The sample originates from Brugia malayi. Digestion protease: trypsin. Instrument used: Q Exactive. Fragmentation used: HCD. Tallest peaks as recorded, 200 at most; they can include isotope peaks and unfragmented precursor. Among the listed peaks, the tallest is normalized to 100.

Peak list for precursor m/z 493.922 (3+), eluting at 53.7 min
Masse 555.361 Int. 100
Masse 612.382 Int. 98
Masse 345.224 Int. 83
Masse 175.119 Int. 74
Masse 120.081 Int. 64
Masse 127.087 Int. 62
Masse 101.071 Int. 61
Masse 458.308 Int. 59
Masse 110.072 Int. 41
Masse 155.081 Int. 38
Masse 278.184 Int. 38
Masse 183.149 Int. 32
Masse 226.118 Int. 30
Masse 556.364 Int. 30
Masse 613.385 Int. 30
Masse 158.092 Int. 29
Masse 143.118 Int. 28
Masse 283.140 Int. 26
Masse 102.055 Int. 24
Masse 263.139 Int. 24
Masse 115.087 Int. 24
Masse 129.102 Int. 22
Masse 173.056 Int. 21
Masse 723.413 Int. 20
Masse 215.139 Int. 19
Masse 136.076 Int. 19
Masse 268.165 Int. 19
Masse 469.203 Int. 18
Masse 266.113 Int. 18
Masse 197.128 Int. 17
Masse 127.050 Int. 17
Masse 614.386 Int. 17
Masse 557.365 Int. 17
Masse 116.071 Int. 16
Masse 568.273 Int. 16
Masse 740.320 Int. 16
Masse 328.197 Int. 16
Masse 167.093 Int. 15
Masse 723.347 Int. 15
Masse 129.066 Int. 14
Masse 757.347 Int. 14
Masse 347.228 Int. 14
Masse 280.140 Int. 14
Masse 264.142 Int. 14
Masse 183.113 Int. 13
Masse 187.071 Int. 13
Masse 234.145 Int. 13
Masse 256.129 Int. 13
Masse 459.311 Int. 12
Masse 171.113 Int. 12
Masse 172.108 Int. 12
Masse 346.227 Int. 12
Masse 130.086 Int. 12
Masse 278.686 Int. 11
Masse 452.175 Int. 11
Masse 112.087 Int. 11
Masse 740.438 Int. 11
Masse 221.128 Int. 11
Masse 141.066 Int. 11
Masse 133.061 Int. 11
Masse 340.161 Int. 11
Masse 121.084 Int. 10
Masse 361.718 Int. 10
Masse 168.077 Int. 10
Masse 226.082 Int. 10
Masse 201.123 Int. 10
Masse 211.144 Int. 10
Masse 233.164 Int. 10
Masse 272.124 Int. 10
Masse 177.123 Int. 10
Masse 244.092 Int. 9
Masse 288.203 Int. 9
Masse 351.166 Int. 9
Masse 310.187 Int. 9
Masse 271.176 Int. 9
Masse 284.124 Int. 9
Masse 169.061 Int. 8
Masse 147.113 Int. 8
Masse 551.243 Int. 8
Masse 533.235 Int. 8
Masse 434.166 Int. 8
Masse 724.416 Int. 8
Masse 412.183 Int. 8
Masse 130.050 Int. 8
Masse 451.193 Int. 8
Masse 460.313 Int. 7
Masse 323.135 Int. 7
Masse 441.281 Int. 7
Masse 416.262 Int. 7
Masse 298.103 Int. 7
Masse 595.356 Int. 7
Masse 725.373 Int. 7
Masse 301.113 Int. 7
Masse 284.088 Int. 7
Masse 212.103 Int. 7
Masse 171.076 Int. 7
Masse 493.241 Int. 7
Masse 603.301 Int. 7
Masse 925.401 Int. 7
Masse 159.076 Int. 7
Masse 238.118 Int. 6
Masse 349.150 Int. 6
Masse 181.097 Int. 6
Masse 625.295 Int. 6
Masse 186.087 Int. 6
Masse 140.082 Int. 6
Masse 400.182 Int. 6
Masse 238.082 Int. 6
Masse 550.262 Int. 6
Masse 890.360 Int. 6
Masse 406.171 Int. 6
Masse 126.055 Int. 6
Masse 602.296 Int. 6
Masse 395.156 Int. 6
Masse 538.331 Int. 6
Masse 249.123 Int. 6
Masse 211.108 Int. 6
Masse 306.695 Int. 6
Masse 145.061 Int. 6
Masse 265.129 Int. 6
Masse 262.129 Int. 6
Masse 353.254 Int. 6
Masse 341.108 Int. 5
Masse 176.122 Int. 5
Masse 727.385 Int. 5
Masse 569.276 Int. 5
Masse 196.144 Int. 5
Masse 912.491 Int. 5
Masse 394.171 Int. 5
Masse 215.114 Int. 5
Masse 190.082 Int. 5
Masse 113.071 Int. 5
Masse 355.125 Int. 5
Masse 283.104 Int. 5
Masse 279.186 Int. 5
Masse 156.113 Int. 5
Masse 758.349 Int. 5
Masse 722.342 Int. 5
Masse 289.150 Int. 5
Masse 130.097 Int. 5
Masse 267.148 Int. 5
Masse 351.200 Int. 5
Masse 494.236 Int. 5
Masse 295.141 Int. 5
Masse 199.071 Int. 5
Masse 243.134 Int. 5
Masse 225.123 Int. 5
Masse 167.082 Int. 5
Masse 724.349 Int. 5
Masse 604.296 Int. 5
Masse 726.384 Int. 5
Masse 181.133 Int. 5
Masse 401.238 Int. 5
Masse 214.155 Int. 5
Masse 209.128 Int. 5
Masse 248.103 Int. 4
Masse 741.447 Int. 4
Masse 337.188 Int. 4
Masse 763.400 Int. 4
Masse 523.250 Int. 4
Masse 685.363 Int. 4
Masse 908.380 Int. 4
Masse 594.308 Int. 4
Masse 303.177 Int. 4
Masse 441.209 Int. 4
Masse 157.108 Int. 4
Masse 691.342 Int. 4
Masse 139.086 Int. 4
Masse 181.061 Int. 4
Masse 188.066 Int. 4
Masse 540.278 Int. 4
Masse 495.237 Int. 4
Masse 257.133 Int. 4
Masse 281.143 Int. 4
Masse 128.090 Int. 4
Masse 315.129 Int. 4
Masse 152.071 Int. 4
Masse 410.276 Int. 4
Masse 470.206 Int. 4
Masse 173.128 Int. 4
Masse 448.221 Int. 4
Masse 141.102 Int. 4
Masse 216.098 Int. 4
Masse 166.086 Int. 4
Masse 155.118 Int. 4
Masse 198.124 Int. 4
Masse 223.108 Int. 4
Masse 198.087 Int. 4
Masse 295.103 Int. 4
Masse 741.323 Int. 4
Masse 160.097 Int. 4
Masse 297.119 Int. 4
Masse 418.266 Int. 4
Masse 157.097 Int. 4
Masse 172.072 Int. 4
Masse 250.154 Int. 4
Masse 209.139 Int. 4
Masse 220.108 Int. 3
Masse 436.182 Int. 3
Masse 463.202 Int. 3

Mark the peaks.
- 175.119: y1
- 288.203: y2
- 345.224: y3
- 458.308: y4
- 555.361: y5
- 278.184: y5²⁺
- 612.382: y6
- 306.695: y6²⁺
- 740.438: y7
- 912.491: y9
- 155.081: b2
- 283.140: b3
- 340.161: b4
- 469.203: b5
- 568.273: b6
- 625.295: b7
- 740.320: b8
- 925.401: b10
- 157.108: y1-H2O
- 158.092: y1-NH3
- 271.176: y2-NH3
- 328.197: y3-NH3
- 441.281: y4-NH3
- 538.331: y5-NH3
- 595.356: y6-NH3
- 723.413: y7-NH3
- 265.129: b3-H2O
- 266.113: b3-NH3
- 323.135: b4-NH3
- 451.193: b5-H2O
- 452.175: b5-NH3
- 550.262: b6-H2O
- 551.243: b6-NH3
- 908.380: b10-NH3
- 127.087: a2
- 441.209: a5
- 540.278: a6
- 129.102: int VG-CO
- 143.118: int LG-CO
- 145.061: int GD-CO
- 157.097: int VG
- 159.076: int GE-CO
- 169.061: int GE-H2O
- 171.113: int LG
- 173.056: int GD
- 183.149: int PL-CO
- 186.087: int QG
- 187.071: int GE
- 198.124: int PQ-CO
- 211.144: int PL
- 216.098: int DQ-CO
- 226.118: int PQ
- 244.092: int DQ
- 268.165: int GPL
- 272.124: int VGD
- 297.119: int QGE-H2O
- 301.113: int GDQ
- 315.129: int QGE
- 400.182: int VGDQ
- 412.183: int PQGE
- 101.071: imm Q
- 102.055: imm E
- 112.087: imm R-NH3
- 128.090: a2 iso1
- 176.122: y1 iso1
- 278.686: y5²⁺ iso1
- 279.186: y5²⁺ iso2
- 346.227: y3 iso1
- 459.311: y4 iso1
- 460.313: y4 iso2
- 470.206: b5 iso1
- 556.364: y5 iso1
- 557.365: y5 iso2
- 569.276: b6 iso1
- 613.385: y6 iso1
- 614.386: y6 iso2
- 724.416: y7-NH3 iso1
- 741.323: b8 iso1
- 741.447: y7 iso1

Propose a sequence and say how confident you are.
1. GPQGEVGDQGPLGLR: 99%

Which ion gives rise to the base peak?
The identity of the m/z 555.361 peak is y5: the last 5 residues (PLGLR), charge 1+.

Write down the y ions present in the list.
y1, y2, y3, y4, y5, y6, y7 and y9.

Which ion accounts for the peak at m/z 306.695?
m/z 306.695 = y6²⁺; the last 6 residues (GPLGLR), charge 2+.